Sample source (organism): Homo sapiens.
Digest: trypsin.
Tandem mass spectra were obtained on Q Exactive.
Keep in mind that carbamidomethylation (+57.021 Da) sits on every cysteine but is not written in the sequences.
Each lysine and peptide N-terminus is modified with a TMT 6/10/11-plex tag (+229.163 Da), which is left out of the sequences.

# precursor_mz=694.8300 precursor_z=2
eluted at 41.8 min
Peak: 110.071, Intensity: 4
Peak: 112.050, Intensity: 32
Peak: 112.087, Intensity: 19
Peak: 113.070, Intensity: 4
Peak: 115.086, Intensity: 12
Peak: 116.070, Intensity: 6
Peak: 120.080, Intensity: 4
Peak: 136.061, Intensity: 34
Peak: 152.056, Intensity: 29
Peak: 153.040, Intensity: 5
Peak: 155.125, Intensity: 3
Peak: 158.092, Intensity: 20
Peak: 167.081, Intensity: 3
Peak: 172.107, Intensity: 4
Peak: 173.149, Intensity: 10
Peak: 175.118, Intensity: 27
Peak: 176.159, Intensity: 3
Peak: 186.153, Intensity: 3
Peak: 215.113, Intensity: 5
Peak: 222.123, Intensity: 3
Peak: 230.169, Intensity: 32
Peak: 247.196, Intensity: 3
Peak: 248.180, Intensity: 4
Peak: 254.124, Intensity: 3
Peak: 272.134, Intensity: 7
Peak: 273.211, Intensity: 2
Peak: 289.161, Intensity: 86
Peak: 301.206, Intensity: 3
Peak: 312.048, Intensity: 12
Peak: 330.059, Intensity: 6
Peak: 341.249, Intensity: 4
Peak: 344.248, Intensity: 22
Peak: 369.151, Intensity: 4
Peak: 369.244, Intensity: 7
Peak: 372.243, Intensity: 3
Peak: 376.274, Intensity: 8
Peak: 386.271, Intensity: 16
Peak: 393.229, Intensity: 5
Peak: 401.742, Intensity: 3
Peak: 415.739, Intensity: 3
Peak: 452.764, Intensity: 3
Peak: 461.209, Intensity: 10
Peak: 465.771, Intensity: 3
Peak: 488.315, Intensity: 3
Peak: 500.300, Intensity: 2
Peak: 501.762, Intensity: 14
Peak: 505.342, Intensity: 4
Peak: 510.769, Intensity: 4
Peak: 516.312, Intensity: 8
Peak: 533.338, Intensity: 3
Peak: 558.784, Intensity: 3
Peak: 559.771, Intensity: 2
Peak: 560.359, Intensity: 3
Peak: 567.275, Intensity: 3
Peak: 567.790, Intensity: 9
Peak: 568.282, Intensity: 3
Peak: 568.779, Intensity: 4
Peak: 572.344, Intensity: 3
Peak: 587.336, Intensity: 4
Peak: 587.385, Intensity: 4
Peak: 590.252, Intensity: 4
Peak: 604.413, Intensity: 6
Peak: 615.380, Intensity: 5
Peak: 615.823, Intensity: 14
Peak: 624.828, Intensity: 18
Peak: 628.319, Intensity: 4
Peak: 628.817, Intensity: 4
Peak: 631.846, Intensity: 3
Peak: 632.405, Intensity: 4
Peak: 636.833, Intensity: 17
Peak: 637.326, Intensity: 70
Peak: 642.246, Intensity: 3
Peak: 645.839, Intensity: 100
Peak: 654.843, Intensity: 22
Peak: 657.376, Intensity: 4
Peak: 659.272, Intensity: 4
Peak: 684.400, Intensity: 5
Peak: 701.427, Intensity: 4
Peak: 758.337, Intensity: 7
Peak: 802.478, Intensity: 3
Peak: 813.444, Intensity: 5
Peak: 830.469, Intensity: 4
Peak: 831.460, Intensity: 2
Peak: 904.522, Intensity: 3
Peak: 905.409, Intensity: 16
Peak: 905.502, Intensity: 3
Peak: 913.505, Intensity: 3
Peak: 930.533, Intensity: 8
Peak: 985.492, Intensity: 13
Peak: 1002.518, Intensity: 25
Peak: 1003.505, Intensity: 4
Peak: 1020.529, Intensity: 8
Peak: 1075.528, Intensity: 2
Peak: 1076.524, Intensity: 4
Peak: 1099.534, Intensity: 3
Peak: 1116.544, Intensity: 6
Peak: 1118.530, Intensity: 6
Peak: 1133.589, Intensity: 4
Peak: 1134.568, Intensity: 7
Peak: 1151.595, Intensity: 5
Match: RFVS(ph)EGDGGR (prob. 99%)
Formula: C52[13C]4H91N17[15N]O21P; Calculated mass: 1387.6448 Da; Error: +0.4 ppm; Bonds covered: 7 of 9; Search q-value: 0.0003; Protein match: Programmed cell death protein 4 (PDCD4, Q53EL6); Position in protein: 454-463; Protein's organism: Homo sapiens; Measured neutral mass: 1387.645 Da; Residues whose order the peaks leave open: G6-D7
Labelled peaks:
112.087: imm. R-17
120.080: imm. F
158.092: y1-17
175.118: y1
215.113: y2-17
230.169: whole tag
272.134: y3-17
289.161: y3
386.271: b1
415.739: b5-98^2
461.209: y5
501.762: b7-98^2
505.342: a2
516.312: b2-17
533.338: b2
558.784: b9-98^2
590.252: y6
604.413: a3
615.380: b3-17
632.405: b3
645.839: precursor-98^2
659.272: y7-98
701.427: b4-98
758.337: y8-98
830.469: b5-98
905.409: y9-98
1002.518: b7-98